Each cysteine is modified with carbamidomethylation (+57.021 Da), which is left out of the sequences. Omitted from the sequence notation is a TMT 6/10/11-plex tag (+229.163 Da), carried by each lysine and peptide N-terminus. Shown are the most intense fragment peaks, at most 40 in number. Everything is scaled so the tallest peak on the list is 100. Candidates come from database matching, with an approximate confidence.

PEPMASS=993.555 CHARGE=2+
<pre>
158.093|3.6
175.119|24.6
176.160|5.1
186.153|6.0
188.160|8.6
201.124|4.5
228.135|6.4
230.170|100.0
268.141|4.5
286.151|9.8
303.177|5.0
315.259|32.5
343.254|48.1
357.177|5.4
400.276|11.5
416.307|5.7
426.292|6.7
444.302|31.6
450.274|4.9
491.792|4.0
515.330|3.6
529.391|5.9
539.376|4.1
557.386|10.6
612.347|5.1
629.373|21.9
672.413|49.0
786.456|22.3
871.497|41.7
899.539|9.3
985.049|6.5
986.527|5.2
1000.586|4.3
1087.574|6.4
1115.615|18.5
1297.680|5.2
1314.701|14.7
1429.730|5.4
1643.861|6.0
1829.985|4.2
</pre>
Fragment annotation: 175.119 -> y1, 303.177 -> y2, 515.330 -> y4, 629.373 -> y5, 871.497 -> y7, 986.527 -> y8, 1087.574 -> y9, 1314.701 -> y11, 1429.730 -> y12, 1643.861 -> y14, 343.254 -> b1, 444.302 -> b2, 557.386 -> b3, 672.413 -> b4, 786.456 -> b5, 899.539 -> b6, 1000.586 -> b7, 1115.615 -> b8, 158.093 -> y1-17, 286.151 -> y2-17, 612.347 -> y5-17, 1297.680 -> y11-17, 426.292 -> b2-18, 539.376 -> b3-18, 315.259 -> a1, 416.307 -> a2, 529.391 -> a3, 985.049 -> precursor-17^2, 228.135 -> int(NL), 357.177 -> int(LEN), 230.170 -> cleaved tag
Match: LTLDNLTDLENLVQR (99%)
Molecular formula: C83[13C]4H149N22[15N]O29; Calculated monoisotopic mass: 1985.0996 Da; Intensity explained: 91%; Backbone bonds with an ion: 12 of 14; From protein: Ankyrin repeat domain-containing protein 23 (Ankrd23, Q812A3); Position in protein: 67-81

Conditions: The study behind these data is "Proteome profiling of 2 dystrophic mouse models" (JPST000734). Sample: Mus musculus. Sample conditions: strain: C57BL/6 background; material: tibialis anterior muscle; health: mixed: healthy and Duchenne muscular dystrophy models; time: 80 weeks of age; multiplexed genotypes: wild type, mdx, mdx52 (3 mice each); fraction: IEF fraction 15. Digestion enzyme: trypsin. Spectra were recorded on Q Exactive using HCD fragmentation.